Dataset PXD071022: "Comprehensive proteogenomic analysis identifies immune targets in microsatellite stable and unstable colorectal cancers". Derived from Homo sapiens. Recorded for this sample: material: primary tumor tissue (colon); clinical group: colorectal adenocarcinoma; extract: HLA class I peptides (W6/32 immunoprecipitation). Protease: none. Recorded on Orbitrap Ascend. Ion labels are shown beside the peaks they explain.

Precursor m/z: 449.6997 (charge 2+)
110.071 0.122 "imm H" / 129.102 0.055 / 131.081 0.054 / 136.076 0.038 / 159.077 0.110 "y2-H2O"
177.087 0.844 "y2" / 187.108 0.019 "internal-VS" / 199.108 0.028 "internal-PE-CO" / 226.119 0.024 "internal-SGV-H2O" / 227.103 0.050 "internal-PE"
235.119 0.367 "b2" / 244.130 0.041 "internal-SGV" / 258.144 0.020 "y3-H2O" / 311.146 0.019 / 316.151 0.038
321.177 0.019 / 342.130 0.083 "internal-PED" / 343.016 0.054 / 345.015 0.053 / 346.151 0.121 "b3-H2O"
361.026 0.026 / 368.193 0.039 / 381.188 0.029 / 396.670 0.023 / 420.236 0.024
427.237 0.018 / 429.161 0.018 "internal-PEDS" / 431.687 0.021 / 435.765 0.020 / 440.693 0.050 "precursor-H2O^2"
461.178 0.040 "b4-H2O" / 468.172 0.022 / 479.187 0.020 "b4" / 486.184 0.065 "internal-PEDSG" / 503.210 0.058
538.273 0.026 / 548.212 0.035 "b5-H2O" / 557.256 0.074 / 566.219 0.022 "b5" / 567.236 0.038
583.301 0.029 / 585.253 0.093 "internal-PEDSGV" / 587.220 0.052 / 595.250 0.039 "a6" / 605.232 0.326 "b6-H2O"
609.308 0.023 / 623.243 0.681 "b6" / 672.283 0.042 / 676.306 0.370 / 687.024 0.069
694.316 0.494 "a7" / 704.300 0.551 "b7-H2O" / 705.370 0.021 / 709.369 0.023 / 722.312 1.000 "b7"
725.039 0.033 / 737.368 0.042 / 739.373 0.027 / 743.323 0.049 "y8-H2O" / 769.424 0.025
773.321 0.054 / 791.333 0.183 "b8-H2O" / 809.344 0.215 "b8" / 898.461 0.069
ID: HPEDSGVSA (secure, 99%)
Modified residues: none
Theoretical neutral mass: 897.3828 Da
Matched intensity: 78%
Cleavages seen: 6 of 8
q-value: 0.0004
Observed mass: 897.385 Da